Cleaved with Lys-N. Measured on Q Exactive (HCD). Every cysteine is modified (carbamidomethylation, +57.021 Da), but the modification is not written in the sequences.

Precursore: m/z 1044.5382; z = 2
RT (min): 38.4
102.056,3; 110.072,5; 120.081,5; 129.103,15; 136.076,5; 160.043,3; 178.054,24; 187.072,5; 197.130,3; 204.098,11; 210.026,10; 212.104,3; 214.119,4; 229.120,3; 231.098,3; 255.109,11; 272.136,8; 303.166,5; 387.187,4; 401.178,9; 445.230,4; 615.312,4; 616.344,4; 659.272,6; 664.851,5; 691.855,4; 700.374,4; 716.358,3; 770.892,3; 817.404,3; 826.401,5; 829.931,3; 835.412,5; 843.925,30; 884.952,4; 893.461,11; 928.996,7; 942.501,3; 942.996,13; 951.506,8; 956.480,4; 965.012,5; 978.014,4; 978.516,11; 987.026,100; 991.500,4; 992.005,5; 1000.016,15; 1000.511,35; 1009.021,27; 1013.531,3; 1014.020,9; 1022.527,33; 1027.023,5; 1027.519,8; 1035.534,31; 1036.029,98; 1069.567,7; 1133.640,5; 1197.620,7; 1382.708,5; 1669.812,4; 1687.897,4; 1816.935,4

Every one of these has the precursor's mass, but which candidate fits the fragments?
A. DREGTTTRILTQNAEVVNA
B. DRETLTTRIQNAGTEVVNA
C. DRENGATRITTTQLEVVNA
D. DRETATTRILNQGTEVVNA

The answer is B.

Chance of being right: 0.99
Peaks accounted for:
  102.056 immonium E
  187.072 y2-NH3+
  204.098 y2+
  214.119 VN internal
  229.120 EV internal
  231.098 ET internal
  255.109 b2-NH3+
  272.136 b2+
  303.166 y3+
  387.187 GTEV internal
  401.178 b3+
  445.230 ETLT internal
  615.312 b5+
  664.851 b11++
  691.855 b12-NH3++
  700.374 b12++
  716.358 b6+
  770.892 b14-NH3++
  817.404 b7+
  835.412 b15-NH3++
  843.925 b15++
  884.952 b16-NH3++
  893.461 b16++
  942.996 b17++
  956.480 b8-NH3+
  978.014 y18-H2O++
  978.516 y18-NH3++
  987.026 y18++
  991.500 b18-NH3++
  992.005 b18-NH3++ isotope
  1000.016 b18++
  1000.511 b18++ isotope
  1035.534 precursor-H2O++
  1036.029 precursor-NH3++
  1069.567 b9-NH3+
  1197.620 b10-NH3+
  1382.708 b12-NH3+
  1669.812 b15-NH3+
  1687.897 y16+
  1816.935 y17+